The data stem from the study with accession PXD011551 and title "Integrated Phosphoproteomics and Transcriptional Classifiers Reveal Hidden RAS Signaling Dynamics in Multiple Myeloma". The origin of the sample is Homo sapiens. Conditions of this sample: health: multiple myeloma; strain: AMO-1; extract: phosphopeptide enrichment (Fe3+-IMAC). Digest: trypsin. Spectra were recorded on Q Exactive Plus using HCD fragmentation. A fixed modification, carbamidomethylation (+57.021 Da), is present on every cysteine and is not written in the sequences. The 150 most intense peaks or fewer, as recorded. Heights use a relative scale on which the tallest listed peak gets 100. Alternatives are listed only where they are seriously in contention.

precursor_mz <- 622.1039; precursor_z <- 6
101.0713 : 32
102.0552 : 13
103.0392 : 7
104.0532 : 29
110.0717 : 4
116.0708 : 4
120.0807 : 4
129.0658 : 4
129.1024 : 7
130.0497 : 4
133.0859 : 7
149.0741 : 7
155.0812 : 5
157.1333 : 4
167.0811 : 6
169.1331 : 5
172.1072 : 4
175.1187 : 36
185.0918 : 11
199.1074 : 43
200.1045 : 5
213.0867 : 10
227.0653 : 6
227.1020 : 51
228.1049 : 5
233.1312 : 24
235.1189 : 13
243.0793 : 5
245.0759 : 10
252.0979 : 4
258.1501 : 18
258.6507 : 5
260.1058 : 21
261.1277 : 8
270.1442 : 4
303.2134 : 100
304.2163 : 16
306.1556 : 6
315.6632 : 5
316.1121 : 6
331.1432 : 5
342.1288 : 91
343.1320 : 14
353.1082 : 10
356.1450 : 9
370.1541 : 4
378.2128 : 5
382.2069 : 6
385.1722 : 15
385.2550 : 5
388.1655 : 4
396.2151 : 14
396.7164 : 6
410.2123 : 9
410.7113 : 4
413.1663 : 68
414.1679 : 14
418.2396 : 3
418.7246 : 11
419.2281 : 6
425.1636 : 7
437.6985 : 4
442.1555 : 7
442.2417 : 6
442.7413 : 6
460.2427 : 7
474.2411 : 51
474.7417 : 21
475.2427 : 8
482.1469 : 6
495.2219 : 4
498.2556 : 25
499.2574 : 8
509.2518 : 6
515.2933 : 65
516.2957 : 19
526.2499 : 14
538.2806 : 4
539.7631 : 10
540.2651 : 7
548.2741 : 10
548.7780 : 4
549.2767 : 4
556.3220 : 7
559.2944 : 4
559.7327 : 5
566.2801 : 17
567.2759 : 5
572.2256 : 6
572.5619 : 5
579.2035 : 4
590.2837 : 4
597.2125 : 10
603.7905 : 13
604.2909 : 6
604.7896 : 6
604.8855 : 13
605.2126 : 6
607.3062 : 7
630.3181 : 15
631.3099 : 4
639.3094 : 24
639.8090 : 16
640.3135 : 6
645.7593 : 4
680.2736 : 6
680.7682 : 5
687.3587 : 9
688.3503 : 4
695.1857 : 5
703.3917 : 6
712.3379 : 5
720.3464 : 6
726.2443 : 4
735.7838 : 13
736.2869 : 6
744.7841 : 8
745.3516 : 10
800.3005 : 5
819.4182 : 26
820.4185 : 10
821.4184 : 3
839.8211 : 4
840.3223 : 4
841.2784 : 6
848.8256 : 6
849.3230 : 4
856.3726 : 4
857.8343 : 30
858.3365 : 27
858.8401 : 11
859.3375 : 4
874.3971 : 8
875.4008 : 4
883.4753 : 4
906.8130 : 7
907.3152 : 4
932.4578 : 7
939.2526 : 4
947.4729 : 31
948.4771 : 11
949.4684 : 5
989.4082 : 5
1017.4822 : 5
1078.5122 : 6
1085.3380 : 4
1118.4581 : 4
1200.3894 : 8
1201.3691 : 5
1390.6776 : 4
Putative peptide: M[Oxidation]LPHAPGVQMQAIPEDAIPEES[Phospho]GDEDEDDPDKR (almost certain)
Modified residues: oxidation on M1 and phosphorylation on S22 | Elemental formula: C151H236N41O63PS2 | Calculated monoisotopic mass: 3726.5703 Da | Mass error: +2.5 ppm | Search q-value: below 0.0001 | Taxon: Homo sapiens | Observed mass: 3726.580 Da | Residues whose order the peaks leave open: M1-L2, P3-A5, P6-G7, P14-I18, P19-S22, G23-D24
Fragment annotation:
* 101.07 = imm(Q)
* 102.06 = imm(E)
* 104.05 = imm(M)
* 110.07 = imm(H)
* 155.08 = int PG
* 172.11 = int QA-CO
* 175.12 = y(1)+
* 185.09 = int DP-CO
* 199.11 = int PE-CO
* 200.10 = int QA
* 213.09 = int DP
* 227.07 = int ED-H2O
* 227.10 = int PE
* 228.10 = int PE isotope
* 233.13 = a(2)+
* 235.12 = int PH
* 245.08 = int ED
* 258.15 = y(4)++
* 258.65 = y(4)++ isotope
* 260.11 = int QM
* 261.13 = b(2)+
* 303.21 = y(2)+
* 304.22 = y(2)+ isotope
* 306.16 = int PHA
* 315.66 = y(5)++
* 316.11 = int EDA
* 331.14 = int MQA
* 342.13 = int PED
* 343.13 = int PED isotope
* 356.15 = int PEE
* 382.21 = int PGVQ
* 388.17 = int QMQ
* 410.21 = b(8)++
* 410.71 = b(8)++ isotope
* 413.17 = int PEDA
* 414.17 = int PEDA isotope
* 418.24 = y(3)+
* 437.70 = y(7)++
* 474.24 = b(9)++
* 474.74 = b(9)++ isotope
* 475.24 = b(9)++ 2nd isotope
* 515.29 = y(4)+
* 516.30 = y(4)+ isotope
* 526.25 = int PEDAI
* 538.28 = a(5)+
* 539.76 = b(10)++
* 540.27 = b(10)++ isotope
* 548.27 = b(5)-H2O+
* 549.28 = b(5)-H2O+ isotope
* 559.29 = int PHAPGV
* 559.73 = y(9)++
* 566.28 = b(5)+
* 603.79 = b(11)++
* 604.29 = b(11)++ isotope
* 604.79 = b(11)++ 2nd isotope
* 604.89 = y(15)+++
* 630.32 = y(5)+
* 639.31 = b(12)++
* 639.81 = b(12)++ isotope
* 640.31 = b(12)++ 2nd isotope
* 645.76 = y(11)++
* 680.27 = y(12)-H3PO4++
* 720.35 = b(7)+
* 744.78 = y(13)-H3PO4++
* 745.35 = y(6)+
* 819.42 = b(8)+
* 820.42 = b(8)+ isotope
* 821.42 = b(8)+ 2nd isotope
* 856.37 = y(7)-H2O+
* 857.83 = y(15)-H3PO4++
* 858.34 = y(15)-H3PO4++ isotope
* 858.84 = y(15)-H3PO4++ 2nd isotope
* 859.34 = y(15)-H3PO4++ 3rd isotope
* 874.40 = y(7)+
* 875.40 = y(7)+ isotope
* 883.48 = b(9)-CH4SO+
* 906.81 = y(15)++
* 907.32 = y(15)++ isotope
* 947.47 = b(9)+
* 948.48 = b(9)+ isotope
* 949.47 = b(18)-H2O++
* 989.41 = y(8)+
* 1078.51 = b(10)+
* 1118.46 = y(9)+
* 1390.68 = b(13)+